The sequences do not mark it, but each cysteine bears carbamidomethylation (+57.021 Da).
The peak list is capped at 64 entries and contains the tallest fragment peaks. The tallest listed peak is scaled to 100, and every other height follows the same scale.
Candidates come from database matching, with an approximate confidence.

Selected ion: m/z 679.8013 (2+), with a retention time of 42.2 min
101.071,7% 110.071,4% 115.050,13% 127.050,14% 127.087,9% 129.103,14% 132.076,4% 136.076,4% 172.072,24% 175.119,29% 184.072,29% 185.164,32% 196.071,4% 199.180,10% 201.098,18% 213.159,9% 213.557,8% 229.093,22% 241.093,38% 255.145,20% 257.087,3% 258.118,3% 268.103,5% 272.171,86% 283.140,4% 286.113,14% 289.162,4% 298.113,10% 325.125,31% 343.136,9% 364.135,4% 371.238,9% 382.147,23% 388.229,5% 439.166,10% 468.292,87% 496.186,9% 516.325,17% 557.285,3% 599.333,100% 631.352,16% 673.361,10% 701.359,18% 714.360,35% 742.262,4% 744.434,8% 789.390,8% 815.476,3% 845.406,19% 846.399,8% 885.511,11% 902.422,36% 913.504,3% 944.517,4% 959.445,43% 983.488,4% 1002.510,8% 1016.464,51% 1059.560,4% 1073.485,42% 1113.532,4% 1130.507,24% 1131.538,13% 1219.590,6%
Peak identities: b2 at 115.050; b3 at 172.072; y1 at 175.119; a4 at 201.098; b4 at 229.093; y2-17 at 255.145; a5 at 258.118; b5-18 at 268.103; y2 at 272.171; b5 at 286.113; b6-18 at 325.125; b6 at 343.136; y3 at 371.238; b7-18 at 382.147; b8-18 at 439.166; y4 at 468.292; b9-18 at 496.186; y5 at 599.333; y6 at 714.360; b11-18 at 742.262; y7 at 845.406; y8 at 902.422; y9 at 959.445; y10 at 1016.464; y11 at 1073.485; y12 at 1130.507
Sequence: GGGGGGGGGMDMPVPR (high)
Mods: none; Formula: C53H87N19O19S2; Calculated mass: 1357.5867 Da; Precursor error: +1.0 ppm; Explained intensity: 68%; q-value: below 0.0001; Residues whose order the peaks leave open: none

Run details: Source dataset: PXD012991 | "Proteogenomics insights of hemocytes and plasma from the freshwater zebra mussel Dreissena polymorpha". Organism(s): Dreissena polymorpha. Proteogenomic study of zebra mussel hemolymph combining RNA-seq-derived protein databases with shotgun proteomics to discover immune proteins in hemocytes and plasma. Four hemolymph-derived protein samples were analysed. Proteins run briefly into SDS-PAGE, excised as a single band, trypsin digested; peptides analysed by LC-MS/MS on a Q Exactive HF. Enzyme used for proteolysis: trypsin.